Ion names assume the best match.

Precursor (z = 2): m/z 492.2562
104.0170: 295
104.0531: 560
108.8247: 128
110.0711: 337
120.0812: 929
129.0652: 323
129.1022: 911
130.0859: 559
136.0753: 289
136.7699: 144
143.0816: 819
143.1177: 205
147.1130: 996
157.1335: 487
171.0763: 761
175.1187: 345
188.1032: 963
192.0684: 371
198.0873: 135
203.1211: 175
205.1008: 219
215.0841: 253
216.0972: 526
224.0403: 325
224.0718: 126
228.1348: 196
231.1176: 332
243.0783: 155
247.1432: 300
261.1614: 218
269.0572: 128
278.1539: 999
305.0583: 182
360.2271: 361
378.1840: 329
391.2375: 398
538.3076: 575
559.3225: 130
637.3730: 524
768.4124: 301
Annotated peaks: y1 +K at 147.1130 | y2 +M at 278.1539 | y3 +L at 391.2375 | y4 +F at 538.3076 | y5 +V at 637.3730 | y6 +M at 768.4124 | b2 +NT at 216.0972 | y1-H2O at 129.1022 | y1-NH3 at 130.0859 | b2-H2O at 198.0873 | a2 at 188.1032 | int. MV-CO at 203.1211 | int. MV at 231.1176 | int. VF at 247.1432 | int. FL at 261.1614 | int. VFL at 360.2271 | int. MVF at 378.1840 | M immonium at 104.0531 | F immonium at 120.0812
Likeliest peptide: NTMVFLMK
Conf.: high, 99%
PTMs: none
Theoretical neutral mass: 982.4980 Da
Precursor error: -0.2 ppm
Bond coverage: 6 of 7
From protein: Bis(5'-nucleosyl)-tetraphosphatase, symmetrical (yqeK, P54456)
Protein's organism: Bacillus subtilis
Measured neutral mass: 982.498 Da
Order not shown by the fragments: N1-T2

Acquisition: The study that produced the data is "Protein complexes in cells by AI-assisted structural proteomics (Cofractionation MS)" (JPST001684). The sample under study is from Bacillus subtilis subsp. subtilis str. 168. The sample: strain: 168. Enzyme used for proteolysis: trypsin. For these measurements the instrument was Q Exactive.